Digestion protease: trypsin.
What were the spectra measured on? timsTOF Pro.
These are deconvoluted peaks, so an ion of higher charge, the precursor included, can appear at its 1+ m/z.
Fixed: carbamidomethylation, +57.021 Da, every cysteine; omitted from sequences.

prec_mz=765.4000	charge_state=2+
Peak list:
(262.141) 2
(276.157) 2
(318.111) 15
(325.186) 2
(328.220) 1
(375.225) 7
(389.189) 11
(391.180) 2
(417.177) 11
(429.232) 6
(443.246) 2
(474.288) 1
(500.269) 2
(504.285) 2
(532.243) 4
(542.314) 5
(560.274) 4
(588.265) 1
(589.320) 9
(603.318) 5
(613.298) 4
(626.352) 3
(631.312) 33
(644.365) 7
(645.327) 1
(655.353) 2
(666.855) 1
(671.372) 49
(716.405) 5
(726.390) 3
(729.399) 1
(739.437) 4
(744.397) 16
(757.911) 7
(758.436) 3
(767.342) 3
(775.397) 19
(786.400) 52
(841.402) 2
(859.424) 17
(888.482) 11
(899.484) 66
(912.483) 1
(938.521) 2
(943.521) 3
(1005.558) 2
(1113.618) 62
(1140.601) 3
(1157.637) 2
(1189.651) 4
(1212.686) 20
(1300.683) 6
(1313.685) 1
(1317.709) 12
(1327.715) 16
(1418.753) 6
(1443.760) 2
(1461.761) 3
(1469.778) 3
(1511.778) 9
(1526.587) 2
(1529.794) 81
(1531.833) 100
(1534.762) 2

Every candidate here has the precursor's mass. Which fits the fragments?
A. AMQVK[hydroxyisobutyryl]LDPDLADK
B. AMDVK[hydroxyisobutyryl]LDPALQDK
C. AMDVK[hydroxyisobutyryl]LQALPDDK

B, that is, AMDVK[hydroxyisobutyryl]LDPALQDK.

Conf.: 0.90
Ions assigned:
y2: 262.141
b3: 318.111
a4: 389.189
b4: 417.177
int DVK[hydroxyisobutyryl]: 429.232
int MDVK[hydroxyisobutyryl]: 560.274
a5: 603.318
b5-H2O: 613.298
b5: 631.312
y11-H2O^2: 655.353
y6: 671.372
a6: 716.405
b6-H2O: 726.390
b6: 744.397
y7: 786.400
b7: 859.424
y8: 899.484
y9: 1113.618
b10: 1140.601
y10: 1212.686
y11: 1327.715
parent: 1529.794